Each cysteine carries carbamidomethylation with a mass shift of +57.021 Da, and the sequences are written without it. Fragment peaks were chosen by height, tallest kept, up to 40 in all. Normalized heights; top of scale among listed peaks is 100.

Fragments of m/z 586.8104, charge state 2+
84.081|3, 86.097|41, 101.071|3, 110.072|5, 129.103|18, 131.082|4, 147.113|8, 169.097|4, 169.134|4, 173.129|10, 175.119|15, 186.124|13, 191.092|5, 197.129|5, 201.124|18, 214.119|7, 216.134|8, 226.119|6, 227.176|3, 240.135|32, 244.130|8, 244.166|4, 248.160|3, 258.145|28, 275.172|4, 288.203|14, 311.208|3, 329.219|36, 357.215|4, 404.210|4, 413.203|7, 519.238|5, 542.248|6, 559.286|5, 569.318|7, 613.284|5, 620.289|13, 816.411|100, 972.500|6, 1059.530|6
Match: ISGVPVTDEAGK
Posterior probability: 0.99
Other possibilities: none found
Formula: C50H85N13O19; Monoisotopic mass: 1171.6085 Da; Precursor error: -1.9 ppm; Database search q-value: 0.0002; From protein: Inosine-5'-monophosphate dehydrogenase (guaB2, A0ABY3Z4R1); Residues: 126-137; Taxon: Streptomyces rimosus; Measured neutral mass: 1171.606 Da; Stretches of unproven order: P5-V6, A10-G11
Explained peaks: 84.08 [immonium K-NH3]; 86.10 [immonium L/I]; 129.10 [y1-H2O]; 147.11 [y1]; 169.13 [int VP-CO]; 173.13 [a2]; 186.12 [y2-H2O]; 197.13 [int VP]; 201.12 [b2]; 226.12 [int SGV-H2O]; 240.14 [b3-H2O]; 244.13 [int SGV]; 258.15 [b3]; 275.17 [y3]; 329.22 [a4]; 357.22 [b4]; 404.21 [y4]; 413.20 [int PVTD]; 519.24 [y5]; 542.25 [int PVTDE]; 613.28 [int PVTDEA]; 620.29 [y6]; 816.41 [y8]; 972.50 [y10]; 1059.53 [y11]

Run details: The origin of the sample is Streptomyces rimosus subsp. rimosus. Recorded for this sample: material: cells. Protease: trypsin. Data acquired on Q Exactive HF. Fragment m/z values are singly charged equivalents where a charge could be assigned, and as recorded otherwise.